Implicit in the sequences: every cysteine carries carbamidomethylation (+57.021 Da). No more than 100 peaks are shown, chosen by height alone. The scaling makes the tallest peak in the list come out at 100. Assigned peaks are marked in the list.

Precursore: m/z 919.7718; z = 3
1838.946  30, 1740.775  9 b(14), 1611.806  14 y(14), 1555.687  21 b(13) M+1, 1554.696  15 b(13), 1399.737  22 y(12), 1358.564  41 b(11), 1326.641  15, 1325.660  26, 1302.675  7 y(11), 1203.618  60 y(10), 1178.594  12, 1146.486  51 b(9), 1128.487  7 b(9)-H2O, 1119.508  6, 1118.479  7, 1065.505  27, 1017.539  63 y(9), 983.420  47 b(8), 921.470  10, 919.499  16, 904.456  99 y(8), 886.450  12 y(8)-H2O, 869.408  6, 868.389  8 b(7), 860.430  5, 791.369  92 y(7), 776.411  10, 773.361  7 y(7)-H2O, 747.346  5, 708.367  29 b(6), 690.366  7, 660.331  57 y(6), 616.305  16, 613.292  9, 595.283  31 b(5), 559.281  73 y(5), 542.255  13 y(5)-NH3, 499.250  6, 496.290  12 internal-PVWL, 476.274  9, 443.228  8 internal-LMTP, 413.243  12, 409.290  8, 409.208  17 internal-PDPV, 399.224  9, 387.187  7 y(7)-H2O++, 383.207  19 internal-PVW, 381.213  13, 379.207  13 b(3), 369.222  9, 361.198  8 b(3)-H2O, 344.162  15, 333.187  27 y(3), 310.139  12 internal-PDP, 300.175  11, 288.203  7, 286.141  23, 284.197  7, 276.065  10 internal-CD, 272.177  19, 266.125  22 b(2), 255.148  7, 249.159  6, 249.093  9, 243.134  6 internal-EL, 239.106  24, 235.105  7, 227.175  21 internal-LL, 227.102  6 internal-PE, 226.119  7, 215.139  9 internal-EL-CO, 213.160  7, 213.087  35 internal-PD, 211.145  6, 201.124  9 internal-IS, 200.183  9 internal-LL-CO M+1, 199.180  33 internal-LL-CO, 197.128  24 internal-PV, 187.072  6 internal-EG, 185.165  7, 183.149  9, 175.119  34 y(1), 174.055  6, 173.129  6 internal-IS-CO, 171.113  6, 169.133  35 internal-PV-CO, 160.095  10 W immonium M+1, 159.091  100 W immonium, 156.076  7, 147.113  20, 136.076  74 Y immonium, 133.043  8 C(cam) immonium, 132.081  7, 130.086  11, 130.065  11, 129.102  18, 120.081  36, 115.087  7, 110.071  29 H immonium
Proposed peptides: {"HQISELCDYPDPVWLLMTPEGTR": 0.99}
PTMs: only the fixed ones
Chemical formula: C122H185N31O38S2
Precursor error: -0.1 ppm
Intensity explained: 71%
Cleavages seen: 17 of 22
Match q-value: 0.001
Measured neutral mass: 2756.294 Da

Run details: Organisms in this study: Spodoptera frugiperda and Trichoplusia ni. Recorded for this sample: strain: Sf21; material: cells; extract: tryptic peptides, high pH reversed-phase prefractionated; method: MaxQuant Andromeda peak list, HCD FTMS. Enzyme: trypsin. Processing: isotope clusters collapsed and converted to charge 1; other peaks left as measured.